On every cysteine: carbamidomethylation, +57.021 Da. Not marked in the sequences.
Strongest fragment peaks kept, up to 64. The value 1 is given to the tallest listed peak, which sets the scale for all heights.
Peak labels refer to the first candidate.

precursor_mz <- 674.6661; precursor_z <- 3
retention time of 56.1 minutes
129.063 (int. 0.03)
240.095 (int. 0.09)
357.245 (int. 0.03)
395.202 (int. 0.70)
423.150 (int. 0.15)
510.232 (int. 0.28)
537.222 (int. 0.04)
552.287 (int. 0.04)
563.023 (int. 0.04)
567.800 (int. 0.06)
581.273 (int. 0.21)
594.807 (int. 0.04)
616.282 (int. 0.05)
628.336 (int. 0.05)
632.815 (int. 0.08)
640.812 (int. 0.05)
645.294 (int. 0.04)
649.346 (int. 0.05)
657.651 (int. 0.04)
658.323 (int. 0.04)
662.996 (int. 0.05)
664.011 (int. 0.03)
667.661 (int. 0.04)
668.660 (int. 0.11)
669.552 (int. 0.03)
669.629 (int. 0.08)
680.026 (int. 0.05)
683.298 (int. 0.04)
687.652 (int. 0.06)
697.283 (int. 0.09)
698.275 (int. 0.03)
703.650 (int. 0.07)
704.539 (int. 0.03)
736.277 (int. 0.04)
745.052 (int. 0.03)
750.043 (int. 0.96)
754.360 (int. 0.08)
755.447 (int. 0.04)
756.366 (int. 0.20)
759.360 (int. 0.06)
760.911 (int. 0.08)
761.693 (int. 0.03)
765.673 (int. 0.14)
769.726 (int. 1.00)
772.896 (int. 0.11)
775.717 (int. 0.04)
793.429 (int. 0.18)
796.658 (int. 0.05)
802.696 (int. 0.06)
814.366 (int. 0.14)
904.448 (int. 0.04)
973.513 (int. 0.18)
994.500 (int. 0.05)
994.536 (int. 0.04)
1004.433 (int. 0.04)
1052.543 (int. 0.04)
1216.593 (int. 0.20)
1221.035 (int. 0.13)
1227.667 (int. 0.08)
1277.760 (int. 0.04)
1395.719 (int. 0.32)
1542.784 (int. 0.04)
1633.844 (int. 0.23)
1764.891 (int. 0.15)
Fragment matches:
m/z 240.10: b2-H2O
m/z 357.25: y3
m/z 668.66: prec-H2O³⁺
m/z 1633.84: y14
m/z 1764.89: y15
Best match: EQMNSDLEAEYIKNPLK (confidence 0.60)

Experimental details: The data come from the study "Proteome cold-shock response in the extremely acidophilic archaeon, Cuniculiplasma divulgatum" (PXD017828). Source species: Cuniculiplasma divulgatum. Sample conditions: strain: S5 (JCM 30642T); material: cells; medium: modified DSMZ medium 88. The protein sample was treated with trypsin for digestion.